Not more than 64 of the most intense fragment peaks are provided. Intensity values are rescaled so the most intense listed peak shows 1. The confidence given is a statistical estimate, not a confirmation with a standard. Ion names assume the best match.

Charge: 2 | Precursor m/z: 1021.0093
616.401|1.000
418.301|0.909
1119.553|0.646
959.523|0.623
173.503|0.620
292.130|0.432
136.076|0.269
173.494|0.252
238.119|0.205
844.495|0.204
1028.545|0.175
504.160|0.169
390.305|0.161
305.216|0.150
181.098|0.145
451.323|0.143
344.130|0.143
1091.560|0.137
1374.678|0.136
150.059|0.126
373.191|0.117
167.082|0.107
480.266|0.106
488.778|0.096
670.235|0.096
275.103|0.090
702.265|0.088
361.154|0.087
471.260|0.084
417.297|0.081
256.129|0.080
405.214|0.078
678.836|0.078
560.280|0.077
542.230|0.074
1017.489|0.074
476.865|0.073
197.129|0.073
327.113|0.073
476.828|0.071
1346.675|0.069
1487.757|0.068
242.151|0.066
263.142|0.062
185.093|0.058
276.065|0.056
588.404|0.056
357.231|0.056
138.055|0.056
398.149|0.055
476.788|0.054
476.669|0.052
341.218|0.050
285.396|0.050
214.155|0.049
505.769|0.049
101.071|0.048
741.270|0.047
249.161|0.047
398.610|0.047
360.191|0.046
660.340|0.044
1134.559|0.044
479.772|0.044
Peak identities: imm. Q (101.071) | imm. Y (136.076) | y_1 (150.059) | int PS-H2O (167.082) | int PS (185.093) | int QL-CO (214.155) | int PSA-H2O (238.119) | int QL (242.151) | int PSA (256.129) | y_2 (263.142) | int DC[Carbamidomethyl] (276.065) | int YQ (292.130) | intact tag (305.216) | int PMD (344.130) | y_3-H2O (373.191) | a_1 (390.305) | int IYQ (405.214) | b_1 (418.301) | int PMDC[Carbamidomethyl] (504.160) | int PTPMD (542.230) | a_3 (588.404) | b_3 (616.401) | int PSAIYQ (660.340) | int PTPMDC[Carbamidomethyl] (702.265) | b_5 (844.495) | b_6 (959.523) | a_7 (1091.560) | b_7 (1119.553) | a_10 (1346.675) | b_10 (1374.678) | b_11 (1487.757)
Interpretation: [TMTpro]-LPTPMDC[Carbamidomethyl]PSAIYQLM
Confidence: 99%
Mods: a TMTpro tag on the N-terminus and carbamidomethylation on C7
Molecular formula: C84[13C]7H146N18[15N]2O26S3
Calculated monoisotopic mass: 2040.0055 Da
Error: -0.7 ppm
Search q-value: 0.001
From protein: Ephrin type-A receptor 2 (Epha2, Q03145)
Location: 837-851
Protein's organism: Mus musculus
Neutral mass: 2040.004 Da

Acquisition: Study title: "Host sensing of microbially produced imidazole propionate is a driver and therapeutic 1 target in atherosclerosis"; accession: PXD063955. Sample: Mus musculus. Protein cleavage by trypsin. Mass spectrometer Orbitrap Fusion, fragmentation HCD.